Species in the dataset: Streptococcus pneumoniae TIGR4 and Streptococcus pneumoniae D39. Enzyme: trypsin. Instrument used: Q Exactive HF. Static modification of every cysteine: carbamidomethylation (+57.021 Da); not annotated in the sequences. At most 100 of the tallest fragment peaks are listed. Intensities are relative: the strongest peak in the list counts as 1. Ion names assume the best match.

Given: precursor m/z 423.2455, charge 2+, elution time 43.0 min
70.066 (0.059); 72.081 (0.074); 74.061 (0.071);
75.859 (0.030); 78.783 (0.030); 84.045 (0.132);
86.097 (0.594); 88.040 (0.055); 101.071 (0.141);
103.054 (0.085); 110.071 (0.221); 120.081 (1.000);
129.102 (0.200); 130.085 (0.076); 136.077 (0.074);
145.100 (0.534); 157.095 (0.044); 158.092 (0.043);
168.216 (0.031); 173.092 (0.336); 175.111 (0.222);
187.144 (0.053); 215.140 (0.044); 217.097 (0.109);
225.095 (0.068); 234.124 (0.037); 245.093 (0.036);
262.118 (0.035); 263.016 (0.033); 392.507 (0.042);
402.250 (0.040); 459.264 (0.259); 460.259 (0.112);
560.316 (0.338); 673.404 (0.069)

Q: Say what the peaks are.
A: 74.061 a1, 86.097 immonium L/I, 145.100 a2, 158.092 y1-NH3, 173.092 b2, 187.144 internal-IT-CO, 215.140 internal-IT, 402.250 y4, 459.264 y5, 560.316 y6, 673.404 y7

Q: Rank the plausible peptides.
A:
- TAITGGGLR - 99%

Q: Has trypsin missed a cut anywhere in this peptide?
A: Missed sites: 0.